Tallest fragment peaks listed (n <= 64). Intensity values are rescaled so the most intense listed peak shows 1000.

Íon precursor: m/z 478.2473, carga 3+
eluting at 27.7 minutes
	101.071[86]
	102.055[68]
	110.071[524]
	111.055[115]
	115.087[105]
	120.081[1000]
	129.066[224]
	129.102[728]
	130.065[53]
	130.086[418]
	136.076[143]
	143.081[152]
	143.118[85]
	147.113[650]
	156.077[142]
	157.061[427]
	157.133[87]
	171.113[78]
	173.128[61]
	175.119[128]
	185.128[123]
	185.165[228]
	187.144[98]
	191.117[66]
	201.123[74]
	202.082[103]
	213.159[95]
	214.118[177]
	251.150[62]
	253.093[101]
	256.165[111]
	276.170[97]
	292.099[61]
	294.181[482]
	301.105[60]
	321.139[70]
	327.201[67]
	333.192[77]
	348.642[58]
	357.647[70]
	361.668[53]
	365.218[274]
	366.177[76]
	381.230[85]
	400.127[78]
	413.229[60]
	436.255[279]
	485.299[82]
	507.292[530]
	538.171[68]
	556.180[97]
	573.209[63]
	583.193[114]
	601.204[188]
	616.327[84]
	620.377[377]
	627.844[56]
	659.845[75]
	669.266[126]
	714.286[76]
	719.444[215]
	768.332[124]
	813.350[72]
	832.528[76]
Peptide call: [+57.0215]-GSM[+15.9949]DHLVIAAAFK
Confidence in the match: good, 85%
Elemental formula: C63H101N17O19S | Error: +1.4 ppm | Backbone bonds with an ion: 11 of 12 | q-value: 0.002 | Residues whose order the peaks leave open: M3-D4
Fragment assignments: 110.07 imm H, 115.09 AA-CO internal, 120.08 imm F, 129.10 y1-H2O, 130.09 y1-NH3, 143.08 AA internal, 147.11 y1, 157.13 IA-CO internal, 185.13 IA internal, 185.17 LV-CO internal, 202.08 b2, 213.16 LV internal, 214.12 AAA internal, 251.15 HL internal, 253.09 DH internal, 256.17 IAA internal, 276.17 y2-H2O, 292.10 b5-H2O^2+, 294.18 y2, 301.11 b5^2+, 327.20 IAAA internal, 348.64 b6-H2O^2+, 357.65 b6^2+, 365.22 y3, 366.18 DHL internal, 400.13 M[+15.9949]DH internal, 436.26 y4, 485.30 y9^2+, 507.29 y5, 573.21 a5, 583.19 b5-H2O, 601.20 b5, 616.33 y11^2+, 620.38 y6, 627.84 y12-CH4SO^2+, 659.85 y12^2+, 714.29 b6, 719.44 y7, 813.35 b7, 832.53 y8

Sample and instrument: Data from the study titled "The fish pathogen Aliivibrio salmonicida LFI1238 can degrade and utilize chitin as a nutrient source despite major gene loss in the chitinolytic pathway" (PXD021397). The sample derives from Aliivibrio salmonicida LFI1238. The proteins underwent trypsin digestion. Setup: Q Exactive, HCD.